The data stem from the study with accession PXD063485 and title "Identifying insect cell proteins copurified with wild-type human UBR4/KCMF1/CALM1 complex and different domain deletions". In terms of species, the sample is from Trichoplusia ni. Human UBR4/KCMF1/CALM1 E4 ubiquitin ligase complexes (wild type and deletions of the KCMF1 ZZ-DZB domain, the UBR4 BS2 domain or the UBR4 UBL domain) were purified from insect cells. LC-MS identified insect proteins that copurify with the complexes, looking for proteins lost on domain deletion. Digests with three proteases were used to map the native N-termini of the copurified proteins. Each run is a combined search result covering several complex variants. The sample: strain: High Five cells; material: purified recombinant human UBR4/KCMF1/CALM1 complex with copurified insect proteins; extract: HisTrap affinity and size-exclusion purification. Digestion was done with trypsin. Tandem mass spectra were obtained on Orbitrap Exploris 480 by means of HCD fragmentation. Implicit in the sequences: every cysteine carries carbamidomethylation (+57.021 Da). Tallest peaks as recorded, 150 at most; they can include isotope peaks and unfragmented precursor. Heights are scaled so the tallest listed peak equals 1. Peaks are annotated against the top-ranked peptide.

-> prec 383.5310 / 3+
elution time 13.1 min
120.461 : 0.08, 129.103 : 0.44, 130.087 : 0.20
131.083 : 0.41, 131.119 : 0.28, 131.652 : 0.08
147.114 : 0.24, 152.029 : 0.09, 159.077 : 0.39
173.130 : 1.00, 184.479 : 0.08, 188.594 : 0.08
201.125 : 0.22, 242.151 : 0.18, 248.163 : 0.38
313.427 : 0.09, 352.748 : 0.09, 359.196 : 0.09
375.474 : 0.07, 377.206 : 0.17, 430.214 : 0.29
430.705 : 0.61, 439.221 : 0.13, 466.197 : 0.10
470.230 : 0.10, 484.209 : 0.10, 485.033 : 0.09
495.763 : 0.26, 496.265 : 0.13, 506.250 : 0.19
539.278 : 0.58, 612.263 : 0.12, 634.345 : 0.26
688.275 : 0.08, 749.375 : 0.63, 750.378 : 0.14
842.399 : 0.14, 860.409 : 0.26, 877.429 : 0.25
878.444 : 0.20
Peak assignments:
mz,ion
129.103,y1-H2O
130.087,y1-NH3
131.083,a2
147.114,y1
159.077,b2
173.130,internal-SL-CO
201.125,internal-SL
242.151,internal-LQ
248.163,y2
359.196,y3-H2O
377.206,y3
430.214,y7-H2O^2
430.705,y7-NH3^2
439.221,y7^2
495.763,y8^2
496.265,y8^2 13C
506.250,y4
539.278,y9^2
634.345,y5
749.375,y6
750.378,y6 13C
860.409,y7-NH3
877.429,y7
Peptide: ASLQDKEETK
Confidence in the match: near certain
Other contenders: none found
Modified residues: none; Formula: C47H81N13O20; Calculated mass: 1147.5721 Da; Bonds covered: 9 of 9; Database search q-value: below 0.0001; Source protein: Splicing factor 3B subunit 2 (LOC113505020, A0A7E5WRE5); Species: Trichoplusia ni; Residues the ladder does not order: none